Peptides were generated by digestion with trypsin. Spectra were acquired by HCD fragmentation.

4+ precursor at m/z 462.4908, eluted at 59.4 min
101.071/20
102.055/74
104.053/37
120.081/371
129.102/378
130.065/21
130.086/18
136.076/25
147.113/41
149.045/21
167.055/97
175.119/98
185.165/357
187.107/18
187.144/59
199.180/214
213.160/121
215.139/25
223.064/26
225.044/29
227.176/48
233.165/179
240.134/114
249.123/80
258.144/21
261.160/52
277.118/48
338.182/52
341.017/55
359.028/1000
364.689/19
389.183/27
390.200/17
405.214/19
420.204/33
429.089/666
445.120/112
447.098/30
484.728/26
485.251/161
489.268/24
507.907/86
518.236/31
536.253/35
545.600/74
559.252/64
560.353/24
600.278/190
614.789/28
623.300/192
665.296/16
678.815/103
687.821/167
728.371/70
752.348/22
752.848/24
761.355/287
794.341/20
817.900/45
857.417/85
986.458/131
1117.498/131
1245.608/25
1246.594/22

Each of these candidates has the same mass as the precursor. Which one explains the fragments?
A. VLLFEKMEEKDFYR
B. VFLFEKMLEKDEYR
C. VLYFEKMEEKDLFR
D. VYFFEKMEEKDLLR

Candidate A: VLLFEKMEEKDFYR.

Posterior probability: 99%
Interpreted peaks:
102.055	immonium E
104.053	immonium M
120.081	immonium F
136.076	immonium Y
175.119	y1
185.165	a2
199.180	LL-CO internal
213.160	b2
227.176	LL internal
233.165	LF-CO internal
240.134	EK-H2O internal
249.123	FE-CO internal
258.144	EK internal
261.160	LF internal
277.118	FE internal
338.182	y2
364.689	y5^2+
389.183	EKM internal
390.200	LFE internal
405.214	FEK internal
420.204	y6-H2O^2+
484.728	y7-H2O^2+
485.251	y3
507.907	y11^3+
536.253	FEKM internal
545.600	y12^3+
559.252	y8^2+
600.278	y4
614.789	y9-NH3^2+
623.300	y9^2+
678.815	y10-H2O^2+
687.821	y10^2+
728.371	y5
752.348	y11-H2O^2+
752.848	y11-NH3^2+
761.355	y11^2+
817.900	y12^2+
857.417	y6
986.458	y7
1117.498	y8